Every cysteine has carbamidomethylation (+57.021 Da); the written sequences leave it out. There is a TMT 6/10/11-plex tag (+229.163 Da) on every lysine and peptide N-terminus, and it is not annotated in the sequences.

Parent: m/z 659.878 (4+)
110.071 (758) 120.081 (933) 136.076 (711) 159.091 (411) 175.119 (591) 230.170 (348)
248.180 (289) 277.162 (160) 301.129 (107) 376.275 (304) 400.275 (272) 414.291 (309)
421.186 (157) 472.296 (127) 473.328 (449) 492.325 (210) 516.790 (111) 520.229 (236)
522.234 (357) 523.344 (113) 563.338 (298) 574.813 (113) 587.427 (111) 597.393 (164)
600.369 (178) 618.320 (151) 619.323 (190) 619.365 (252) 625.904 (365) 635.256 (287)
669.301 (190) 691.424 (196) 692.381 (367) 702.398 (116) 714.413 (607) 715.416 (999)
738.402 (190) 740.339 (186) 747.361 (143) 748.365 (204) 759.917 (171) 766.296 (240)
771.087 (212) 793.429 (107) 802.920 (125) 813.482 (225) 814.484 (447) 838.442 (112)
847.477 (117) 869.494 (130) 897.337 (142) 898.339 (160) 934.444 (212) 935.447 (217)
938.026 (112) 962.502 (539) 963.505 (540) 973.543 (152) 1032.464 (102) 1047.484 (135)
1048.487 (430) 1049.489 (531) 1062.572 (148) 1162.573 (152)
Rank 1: KPIWPIGMFSGYVDNPK (fairly confident)
PTMs: only the fixed ones | Formula: C117[13C]12H197N24[15N]3O29S | Explained intensity: 25% | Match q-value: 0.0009 | From protein: Acyl-coenzyme A synthetase ACSM2, mitochondrial (Acsm2, Q8K0L3) | Taxon: Mus musculus | Neutral mass: 2635.483 Da | Peptide ends: one end was not made by the enzyme | Stretches of unproven order: P2-W4, P5-I6, F9-V13, D14-N15
Matched peaks:
120.081,Imm-F
136.076,Imm-Y
159.091,Imm-W
230.170,intact tag
376.275,y1
473.328,y2
492.325,b4^2
587.427,b1
597.393,b6^2
619.323,y9-18^2
625.904,b7^2
691.424,b8^2
702.398,y4

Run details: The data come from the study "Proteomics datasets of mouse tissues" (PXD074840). The sample material stems from Mus musculus. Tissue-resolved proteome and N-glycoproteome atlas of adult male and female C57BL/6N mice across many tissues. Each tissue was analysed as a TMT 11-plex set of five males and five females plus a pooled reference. Recorded for this sample: strain: C57BL/6N; sex: male and female mixed in TMT set. The proteins were cleaved with trypsin. Instrument = Orbitrap Exploris 240; fragmentation = HCD.